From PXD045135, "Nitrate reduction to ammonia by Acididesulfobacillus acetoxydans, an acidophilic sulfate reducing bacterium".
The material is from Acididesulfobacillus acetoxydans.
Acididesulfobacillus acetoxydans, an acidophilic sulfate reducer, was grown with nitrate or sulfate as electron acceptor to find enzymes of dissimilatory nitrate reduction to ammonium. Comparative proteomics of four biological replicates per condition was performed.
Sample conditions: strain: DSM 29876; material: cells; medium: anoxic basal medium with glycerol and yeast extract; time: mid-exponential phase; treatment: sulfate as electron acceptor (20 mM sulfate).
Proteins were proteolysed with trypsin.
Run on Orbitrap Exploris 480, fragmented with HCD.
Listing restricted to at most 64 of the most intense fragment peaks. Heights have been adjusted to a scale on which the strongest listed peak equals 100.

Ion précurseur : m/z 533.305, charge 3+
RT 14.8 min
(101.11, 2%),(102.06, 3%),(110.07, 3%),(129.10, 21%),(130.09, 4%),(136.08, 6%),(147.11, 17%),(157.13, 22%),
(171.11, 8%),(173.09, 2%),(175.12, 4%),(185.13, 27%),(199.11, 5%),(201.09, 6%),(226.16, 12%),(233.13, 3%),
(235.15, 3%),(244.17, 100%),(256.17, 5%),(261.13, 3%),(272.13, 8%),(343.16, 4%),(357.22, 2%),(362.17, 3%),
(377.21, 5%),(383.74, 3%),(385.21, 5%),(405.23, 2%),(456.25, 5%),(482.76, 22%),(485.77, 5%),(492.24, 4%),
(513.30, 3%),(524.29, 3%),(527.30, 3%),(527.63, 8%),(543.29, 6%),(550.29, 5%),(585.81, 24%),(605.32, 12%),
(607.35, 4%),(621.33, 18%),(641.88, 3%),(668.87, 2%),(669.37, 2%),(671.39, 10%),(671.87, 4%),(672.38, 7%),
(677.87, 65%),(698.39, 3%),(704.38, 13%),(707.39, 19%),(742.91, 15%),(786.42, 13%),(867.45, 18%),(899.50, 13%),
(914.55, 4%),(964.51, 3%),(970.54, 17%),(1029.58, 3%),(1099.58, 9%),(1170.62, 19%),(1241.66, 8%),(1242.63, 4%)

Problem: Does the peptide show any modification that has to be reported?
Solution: None to report.

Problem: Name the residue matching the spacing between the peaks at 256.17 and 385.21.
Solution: The match is glutamate (E): gap 129.04, residue mass 129.04.

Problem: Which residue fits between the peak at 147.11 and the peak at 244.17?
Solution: gap=97.06; residue=proline (P); residue mass=97.05

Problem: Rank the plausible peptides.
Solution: LAAEALDKSLRADPK
Estimated confidence: secure, 99%

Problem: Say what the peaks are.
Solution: 147.11 [y1] | 244.17 [y2] | 914.55 [y8] | 1029.58 [y9] | 607.35 [y11^2] | 671.87 [y12^2] | 707.39 [y13^2] | 742.91 [y14^2] | 185.13 [b2] | 256.17 [b3] | 385.21 [b4] | 456.25 [b5] | 677.87 [b13^2] | 129.10 [y1-H2O] | 130.09 [y1-NH3] | 226.16 [y2-H2O] | 698.39 [y13-H2O^2] | 668.87 [b13-H2O^2] | 157.13 [a2] | 357.22 [a4] | 527.30 [prec-H2O^3] | 527.63 [prec-NH3^3] | 173.09 [int. AE-CO] | 201.09 [int. AE] | 272.13 [int. AAE] | 343.16 [int. AAEA] | 101.11 [imm K] | 102.06 [imm E] | 669.37 [b13-H2O^2 M+1] | 672.38 [y12^2 M+1]
Further peaks fit a co-eluting peptide: TPYVIDTEK [z=2] - 199.11 [b2] | 362.17 [b3] | 377.21 [y3] | 492.24 [y4] | 605.32 [y5] | 704.38 [y6] | 867.45 [y7]